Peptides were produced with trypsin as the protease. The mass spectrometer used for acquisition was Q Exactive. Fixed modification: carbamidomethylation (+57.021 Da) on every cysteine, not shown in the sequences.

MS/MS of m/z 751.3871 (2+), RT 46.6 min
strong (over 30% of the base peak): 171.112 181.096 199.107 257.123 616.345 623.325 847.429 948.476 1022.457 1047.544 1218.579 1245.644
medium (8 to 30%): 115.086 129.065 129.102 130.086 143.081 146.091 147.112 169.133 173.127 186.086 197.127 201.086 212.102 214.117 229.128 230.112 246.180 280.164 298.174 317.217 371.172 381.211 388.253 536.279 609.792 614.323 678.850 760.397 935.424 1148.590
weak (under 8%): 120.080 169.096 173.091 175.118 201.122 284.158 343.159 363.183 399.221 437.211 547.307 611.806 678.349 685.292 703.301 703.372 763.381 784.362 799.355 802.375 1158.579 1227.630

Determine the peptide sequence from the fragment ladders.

From precursor m/z 751.3871 and charge 2+, the neutral mass comes to 1500.760 Da.

y ladder (C-terminus first), start = water + proton (19.018):
y1 147.112: +128.094 = K
y2 246.180: +99.068 = V
y3 317.217: +71.037 = A
y4 388.253: +71.036 = A
y6 616.345: +228.092 = a gap (could be D + L/I, or E + V, or M + P, or N + N, in either order)
y7 703.372: +87.027 = S
y8 760.397: +57.025 = G
y9 847.429: +87.032 = S
y10 948.476: +101.047 = T
y11 1047.544: +99.068 = V
y12 1148.590: +101.046 = T
y13 1245.644: +97.054 = P
Between the last y ion and the whole peptide (MH+): 256.12 = a mass that would fit Q + Q

b series, N-terminal residue first, counted from a proton (1.007):
b 129.065: +128.058 = a gap (could be Q, or A + G, in either order)
b 257.123: +128.058 = Q

The steps fix [128.058]QPTVTSGS[228.092]AAVK, where a mass stands for residues that they leave open.

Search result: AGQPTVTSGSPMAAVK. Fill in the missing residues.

128.058 = AG (calculated 128.059)
228.092 = PM (calculated 228.093)
Whole peptide: calculated 1500.761 Da, measured 1500.760.

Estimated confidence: 0.99
Ions assigned: {"948.476": "y10", "847.429": "y9", "1245.644": "y13", "199.107": "int(PT)", "623.325": "y13++", "257.123": "b3", "1047.544": "y11", "616.345": "y6", "181.096": "int(PT-H2O)", "171.112": "int(AV)", "760.397": "y8", "129.065": "b2", "143.081": "int(AA)", "280.164": "int(PTV-H2O)", "147.112": "y1", "129.102": "y1-H2O", "1148.590": "y12", "115.086": "int(AA-CO)", "186.086": "int(GQ)", "298.174": "int(PTV)", "246.180": "y2", "130.086": "y1-NH3", "173.127": "int(TV-CO)", "388.253": "y4", "317.217": "y3", "536.279": "b6-H2O", "229.128": "a3", "678.850": "y14-H2O++ isotope", "371.172": "int(PMAA)", "614.323": "y13-H2O++", "678.349": "y14-H2O++", "201.122": "int(TV)", "399.221": "int(PTVT)", "703.372": "y7", "1227.630": "y13-H2O", "437.211": "b5-H2O"}